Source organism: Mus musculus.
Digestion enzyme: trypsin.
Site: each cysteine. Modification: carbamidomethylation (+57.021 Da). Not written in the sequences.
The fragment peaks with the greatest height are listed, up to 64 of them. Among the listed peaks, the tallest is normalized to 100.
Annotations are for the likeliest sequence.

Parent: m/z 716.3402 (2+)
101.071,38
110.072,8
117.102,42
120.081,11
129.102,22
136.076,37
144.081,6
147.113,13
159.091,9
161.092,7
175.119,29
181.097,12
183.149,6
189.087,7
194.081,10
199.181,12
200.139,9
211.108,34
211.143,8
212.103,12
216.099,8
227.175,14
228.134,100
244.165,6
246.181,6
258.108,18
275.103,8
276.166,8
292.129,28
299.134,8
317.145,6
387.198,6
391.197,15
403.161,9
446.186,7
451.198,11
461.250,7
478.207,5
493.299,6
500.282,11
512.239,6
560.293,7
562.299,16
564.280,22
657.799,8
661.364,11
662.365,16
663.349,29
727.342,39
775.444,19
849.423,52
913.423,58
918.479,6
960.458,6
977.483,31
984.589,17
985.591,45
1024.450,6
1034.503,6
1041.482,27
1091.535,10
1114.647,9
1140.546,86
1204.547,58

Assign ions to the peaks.
228.134 is b2, 1140.546 is y8-CH4SO, 913.423 is y6, 1204.547 is y8, 849.423 is y6-CH4SO, 727.342 is y5, 101.071 is immonium Q, 136.076 is immonium Y, 211.108 is b2-NH3, 977.483 is y7-CH4SO, 663.349 is y5-CH4SO, 175.119 is y1, 1041.482 is y7, 564.280 is y4, 391.197 is b3, 451.198 is y3, 500.282 is y4-CH4SO, 200.139 is a2, 159.091 is immonium W, 657.799 is y9-H2O²⁺, 512.239 is y7-H2O²⁺, 387.198 is y3-CH4SO, 1024.450 is y7-NH3, 478.207 is internal YQW

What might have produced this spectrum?
VQYQWYLM(+15.99)ER
Match confidence: 99%
Probable second peptide in the scan: TSQEPLIVTWQK, 2+, precursor 715.39. Ions: 147.113 is y1, 189.087 is b2, 317.145 is b3, 446.186 is b4, 461.250 is y3, 562.299 is y4, 661.364 is y5, 984.589 is y8